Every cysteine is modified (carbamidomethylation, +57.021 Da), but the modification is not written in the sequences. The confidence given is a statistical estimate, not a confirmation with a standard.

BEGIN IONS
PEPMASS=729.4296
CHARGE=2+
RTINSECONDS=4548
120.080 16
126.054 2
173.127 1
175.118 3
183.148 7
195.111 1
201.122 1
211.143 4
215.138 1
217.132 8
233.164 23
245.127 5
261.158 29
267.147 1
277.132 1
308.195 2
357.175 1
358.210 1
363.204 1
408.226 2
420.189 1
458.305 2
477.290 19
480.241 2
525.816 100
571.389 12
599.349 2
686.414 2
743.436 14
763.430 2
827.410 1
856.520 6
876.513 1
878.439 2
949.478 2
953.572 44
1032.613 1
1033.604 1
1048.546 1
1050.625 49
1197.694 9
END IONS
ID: IFFPPIGDLGILR, probability 0.99
PTMs: none
Monoisotopic mass: 1456.8442 Da
Mass error: +0.3 ppm
Intensity explained: 95%
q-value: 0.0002
Precursor neutral mass: 1456.845 Da
Labelled peaks: 175.118 is y1 +R, 458.305 is y4 +GIL, 571.389 is y5 +L, 686.414 is y6 +D, 743.436 is y7 +G, 856.520 is y8 +I, 953.572 is y9 +P, 477.290 is y9^2, 1050.625 is y10 +P, 525.816 is y10^2, 1197.694 is y11 +F, 599.349 is y11^2, 261.158 is b2 +IF, 408.226 is b3 +F, 1032.613 is y10-H2O, 1033.604 is y10-NH3, 233.164 is a2, 183.148 is internal-PI-CO, 195.111 is internal-PP, 211.143 is internal-PI, 217.132 is internal-FP-CO, 245.127 is internal-FP, 308.195 is internal-PPI, 480.241 is internal-PPIGD, 120.080 is immonium F
Apparently also in the isolation window: IENIEEVPLVVADSIESVTK/3 at m/z 728.73, with 357.175 is b3, 827.410 is b7, 878.439 is y8, 949.478 is y9, 1048.546 is y10

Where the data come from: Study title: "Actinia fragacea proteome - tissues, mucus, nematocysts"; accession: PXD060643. Species sampled: Actinia fragacea. Experimental condition: extract: SDT buffer protein extract, trypsin digest. Protease: trypsin. Spectrometer: Q Exactive HF.